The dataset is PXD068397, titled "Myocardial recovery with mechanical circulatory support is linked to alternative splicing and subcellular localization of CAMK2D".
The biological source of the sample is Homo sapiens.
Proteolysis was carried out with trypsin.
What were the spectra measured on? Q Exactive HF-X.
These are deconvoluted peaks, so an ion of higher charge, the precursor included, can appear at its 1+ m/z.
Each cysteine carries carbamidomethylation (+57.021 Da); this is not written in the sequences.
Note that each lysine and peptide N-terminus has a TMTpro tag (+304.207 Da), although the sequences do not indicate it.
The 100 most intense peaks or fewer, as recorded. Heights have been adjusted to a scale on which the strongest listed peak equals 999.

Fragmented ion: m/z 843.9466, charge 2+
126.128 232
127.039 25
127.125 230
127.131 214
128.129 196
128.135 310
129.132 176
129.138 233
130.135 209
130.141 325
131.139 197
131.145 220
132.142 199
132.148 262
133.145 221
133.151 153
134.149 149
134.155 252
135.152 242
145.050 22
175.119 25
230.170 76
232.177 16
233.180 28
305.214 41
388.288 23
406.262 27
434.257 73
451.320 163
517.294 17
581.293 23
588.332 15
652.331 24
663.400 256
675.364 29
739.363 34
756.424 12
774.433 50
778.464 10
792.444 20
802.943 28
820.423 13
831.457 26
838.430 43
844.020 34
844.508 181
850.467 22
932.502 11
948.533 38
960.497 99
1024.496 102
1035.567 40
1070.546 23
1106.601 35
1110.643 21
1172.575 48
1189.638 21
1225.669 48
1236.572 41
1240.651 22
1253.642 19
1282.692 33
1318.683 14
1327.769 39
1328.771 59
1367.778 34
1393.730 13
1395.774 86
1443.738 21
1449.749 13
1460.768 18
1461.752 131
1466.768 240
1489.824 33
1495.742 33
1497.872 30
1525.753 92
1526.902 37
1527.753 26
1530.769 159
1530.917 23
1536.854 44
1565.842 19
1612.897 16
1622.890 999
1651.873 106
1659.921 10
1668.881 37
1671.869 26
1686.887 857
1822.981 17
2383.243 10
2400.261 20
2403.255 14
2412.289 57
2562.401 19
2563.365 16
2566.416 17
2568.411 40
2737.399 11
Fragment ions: 451.320: y1, 663.400: y3, 792.444: y4, 948.533: y6, 1035.567: y7, 1106.601: y8, 1253.642: y9, 434.257: b1, 581.293: b2, 652.331: b3, 739.363: b4, 838.430: b5, 1024.496: b7, 1236.572: b9, 774.433: y4-H2O, 831.457: y5-H2O, 1189.638: y9-CH4SO, 517.294: b2-CH4SO, 588.332: b3-CH4SO, 675.364: b4-CH4SO, 820.423: b5-H2O, 960.497: b7-CH4SO, 1172.575: b9-CH4SO, 406.262: a1, 1686.887: precursor, 305.214: intact tag, 126.128: reporter, 127.125: reporter, 127.131: reporter, 128.129: reporter, 128.135: reporter, 129.132: reporter, 129.138: reporter, 130.135: reporter, 130.141: reporter, 131.139: reporter, 131.145: reporter, 132.142: reporter, 132.148: reporter, 133.145: reporter, 133.151: reporter, 134.149: reporter, 134.155: reporter, 135.152: reporter
Possible identities: {"EM(ox)ASVGEPDK": "99%"}
Precursor mass error: -0.3 ppm | Intensity explained: 66% | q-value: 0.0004 | Protein match: [F-actin]-monooxygenase MICAL3 (MICAL3, Q7RTP6) | Taxon: Homo sapiens | Measured neutral mass: 1685.879 Da